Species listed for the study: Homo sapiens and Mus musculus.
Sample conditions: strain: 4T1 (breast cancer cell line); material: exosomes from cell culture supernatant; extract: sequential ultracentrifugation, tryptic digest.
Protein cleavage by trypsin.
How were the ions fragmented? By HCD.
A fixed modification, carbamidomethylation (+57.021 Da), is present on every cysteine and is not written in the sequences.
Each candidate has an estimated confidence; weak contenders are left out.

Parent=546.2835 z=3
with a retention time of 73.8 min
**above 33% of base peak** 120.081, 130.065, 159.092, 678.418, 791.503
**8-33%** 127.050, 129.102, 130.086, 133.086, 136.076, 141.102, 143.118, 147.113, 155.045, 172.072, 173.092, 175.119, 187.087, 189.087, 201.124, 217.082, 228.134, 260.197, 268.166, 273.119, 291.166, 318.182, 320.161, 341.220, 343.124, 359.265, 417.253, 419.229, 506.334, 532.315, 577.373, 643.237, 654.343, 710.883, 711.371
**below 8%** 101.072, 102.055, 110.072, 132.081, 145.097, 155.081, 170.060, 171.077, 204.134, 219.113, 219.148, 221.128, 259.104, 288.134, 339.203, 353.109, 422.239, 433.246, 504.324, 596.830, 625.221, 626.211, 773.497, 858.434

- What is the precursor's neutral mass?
  Taking the proton mass 1.00728 off the m/z and then multiplying by 3 gives 1635.829 Da.

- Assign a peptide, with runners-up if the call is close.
  GNSEGNTWLTAFVLK 99%

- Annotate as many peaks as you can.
  102.055: immonium E, 120.081: immonium F, 129.102: y1-18, 130.086: y1-17, 145.097: int(TA-28), 147.113: y1, 155.045: b2-17, 155.081: int(TA-18), 159.092: immonium W, 172.072: b2, 173.092: int(TA), 189.087: int(SE-28), 217.082: int(SE), 219.113: int(AF), 259.104: b3, 260.197: y2, 273.119: int(GNT), 288.134: int(TW), 318.182: int(AFV), 320.161: int(TAF), 359.265: y3, 419.229: int(TAFV), 433.246: int(LTAF), 506.334: y4, 577.373: y5, 643.237: b7-17, 678.418: y6, 773.497: y7-18, 791.503: y7